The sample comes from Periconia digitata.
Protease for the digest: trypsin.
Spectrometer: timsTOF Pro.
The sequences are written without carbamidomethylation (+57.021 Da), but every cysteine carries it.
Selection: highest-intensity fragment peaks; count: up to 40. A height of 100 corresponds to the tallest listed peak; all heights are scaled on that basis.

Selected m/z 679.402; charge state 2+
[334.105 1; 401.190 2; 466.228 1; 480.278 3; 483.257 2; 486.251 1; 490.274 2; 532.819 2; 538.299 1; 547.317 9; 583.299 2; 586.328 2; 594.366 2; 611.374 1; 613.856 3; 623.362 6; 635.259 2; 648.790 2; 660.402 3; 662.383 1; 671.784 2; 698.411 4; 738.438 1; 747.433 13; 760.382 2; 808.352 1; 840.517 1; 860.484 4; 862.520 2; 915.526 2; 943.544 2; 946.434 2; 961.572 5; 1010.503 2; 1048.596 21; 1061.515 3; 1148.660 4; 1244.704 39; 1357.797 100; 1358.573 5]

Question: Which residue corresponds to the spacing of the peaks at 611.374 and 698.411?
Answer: Here the gap is 87.037, a match for serine (S) with its residue mass of 87.032.

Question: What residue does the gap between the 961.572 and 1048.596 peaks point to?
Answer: The residue matching the gap of 87.024 is serine (S), residue mass 87.032.

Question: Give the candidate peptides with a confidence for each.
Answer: IPVSTISIGPVFK (almost certain, 99%)

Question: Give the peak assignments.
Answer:
1357.797	precursor
1244.704	y12
1048.596	y10
747.433	y7
547.317	y5
961.572	y9
698.411	b7
660.402	y6
480.278	b5-H2O
613.856	y12-H2O²⁺
943.544	y9-H2O
611.374	b6

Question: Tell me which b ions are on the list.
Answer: b6 and b7.